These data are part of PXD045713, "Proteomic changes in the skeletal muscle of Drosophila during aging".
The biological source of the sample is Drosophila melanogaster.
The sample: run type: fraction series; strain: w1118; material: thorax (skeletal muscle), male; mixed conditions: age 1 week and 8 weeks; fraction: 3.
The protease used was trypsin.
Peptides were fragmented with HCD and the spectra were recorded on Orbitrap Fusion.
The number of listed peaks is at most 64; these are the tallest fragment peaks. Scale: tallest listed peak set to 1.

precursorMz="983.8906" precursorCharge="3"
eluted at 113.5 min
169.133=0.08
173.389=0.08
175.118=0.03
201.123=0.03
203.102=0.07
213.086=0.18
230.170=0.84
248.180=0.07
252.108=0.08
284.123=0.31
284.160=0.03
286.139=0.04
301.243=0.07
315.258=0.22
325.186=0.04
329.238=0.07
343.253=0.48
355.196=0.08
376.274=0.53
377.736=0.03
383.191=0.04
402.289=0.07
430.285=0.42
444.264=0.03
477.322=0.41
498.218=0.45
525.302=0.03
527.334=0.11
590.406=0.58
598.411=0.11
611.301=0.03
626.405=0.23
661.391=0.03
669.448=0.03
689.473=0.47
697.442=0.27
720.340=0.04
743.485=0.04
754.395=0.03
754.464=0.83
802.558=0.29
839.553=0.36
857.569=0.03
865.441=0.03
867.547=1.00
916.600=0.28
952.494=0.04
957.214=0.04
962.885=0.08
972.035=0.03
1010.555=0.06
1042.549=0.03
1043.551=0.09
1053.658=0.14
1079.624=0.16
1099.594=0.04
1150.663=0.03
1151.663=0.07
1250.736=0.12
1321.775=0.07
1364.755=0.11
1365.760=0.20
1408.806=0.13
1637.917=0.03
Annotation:
376.27: y1
477.32: y2
590.41: y3
689.47: y4
802.56: y5
916.60: y6
1053.66: y7
343.25: b1
430.29: b2
527.33: b3
626.41: b4
697.44: b5
754.46: b6
867.55: b7
1079.62: b9
1150.66: b10
1364.76: b12
1250.74: y10-CH4SO
1321.78: y11-CH4SO
1408.81: y12-CH4SO
315.26: a1
402.29: a2
598.41: a4
669.45: a5
839.55: a7
201.12: internal IS
213.09: internal PD
252.11: internal HN
284.12: internal PDA
284.16: internal SPV
286.14: internal DAV
325.19: internal PVAG
355.20: internal SPVA
383.19: internal GIPD
498.22: internal PDAVD
611.30: internal PDAVDI
230.17: whole tag
Putative peptide: (+229.16)-LSPVAGIPDAVDISAGGM(+15.99)HNLVLTK(+229.16) [secure]
Calculated mass: 2948.6411 Da
Intensity explained: 87%
Organism: Drosophila melanogaster
Precursor neutral mass: 2948.650 Da